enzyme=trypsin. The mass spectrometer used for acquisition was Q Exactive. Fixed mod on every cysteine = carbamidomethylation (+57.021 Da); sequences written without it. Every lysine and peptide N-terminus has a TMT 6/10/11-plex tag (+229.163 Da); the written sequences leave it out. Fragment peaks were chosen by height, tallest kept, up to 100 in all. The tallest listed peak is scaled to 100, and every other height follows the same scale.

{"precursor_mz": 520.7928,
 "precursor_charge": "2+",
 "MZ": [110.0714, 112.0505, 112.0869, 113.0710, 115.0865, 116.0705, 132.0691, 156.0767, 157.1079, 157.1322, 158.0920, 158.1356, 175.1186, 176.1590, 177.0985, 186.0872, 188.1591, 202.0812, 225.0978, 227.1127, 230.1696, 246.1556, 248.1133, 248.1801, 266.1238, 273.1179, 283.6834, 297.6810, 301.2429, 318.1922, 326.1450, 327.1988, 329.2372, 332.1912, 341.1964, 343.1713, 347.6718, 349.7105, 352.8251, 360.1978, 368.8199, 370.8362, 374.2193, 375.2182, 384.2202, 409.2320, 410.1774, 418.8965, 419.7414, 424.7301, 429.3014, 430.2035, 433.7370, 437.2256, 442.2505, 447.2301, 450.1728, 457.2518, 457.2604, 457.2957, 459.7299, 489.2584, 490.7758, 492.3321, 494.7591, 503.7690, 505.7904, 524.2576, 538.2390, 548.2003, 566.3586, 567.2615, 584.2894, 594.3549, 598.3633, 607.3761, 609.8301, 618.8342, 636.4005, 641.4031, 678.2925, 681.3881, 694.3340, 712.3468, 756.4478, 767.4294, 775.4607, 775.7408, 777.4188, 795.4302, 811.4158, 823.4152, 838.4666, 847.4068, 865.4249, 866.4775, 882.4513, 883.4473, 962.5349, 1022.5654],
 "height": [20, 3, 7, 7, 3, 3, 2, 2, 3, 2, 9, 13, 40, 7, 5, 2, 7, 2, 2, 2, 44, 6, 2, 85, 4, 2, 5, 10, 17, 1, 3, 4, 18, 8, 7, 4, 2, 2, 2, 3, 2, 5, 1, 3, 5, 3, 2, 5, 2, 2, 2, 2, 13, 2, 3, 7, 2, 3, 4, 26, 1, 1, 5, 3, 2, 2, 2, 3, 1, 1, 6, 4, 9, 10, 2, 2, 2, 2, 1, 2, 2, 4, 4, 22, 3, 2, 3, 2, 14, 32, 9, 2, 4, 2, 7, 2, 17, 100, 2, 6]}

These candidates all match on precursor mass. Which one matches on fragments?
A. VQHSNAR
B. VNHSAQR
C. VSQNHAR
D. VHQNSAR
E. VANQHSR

Answer: A
Matching b and y ions: 13 for A, 6 for B, 7 for C, 9 for D and 5 for E.

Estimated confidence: 0.99
Assigned peaks:
ion	m/z
tag ion	230.1696
y1	175.1186
b5	795.4302
b2	457.2957
y6	712.3468
H immonium	110.0714
b1	329.2372
a1	301.2429
b5-H2O	777.4188
b6++	433.7370
b3	594.3549
y1-NH3	158.0920
y5	584.2894
b4-H2O++	332.1912
b4++	341.1964
y4	447.2301
R-NH3 immonium	112.0869
a3	566.3586
y2	246.1556
y6-H2O	694.3340
y5-NH3	567.2615
y3-NH3	343.1713
b4	681.3881
y1-H2O	157.1079
y3	360.1978
a2	429.3014
a5	767.4294
b6-H2O++	424.7301
y4-NH3	430.2035
y6-H2O++	347.6718
HSNA internal	410.1774
SNA internal	273.1179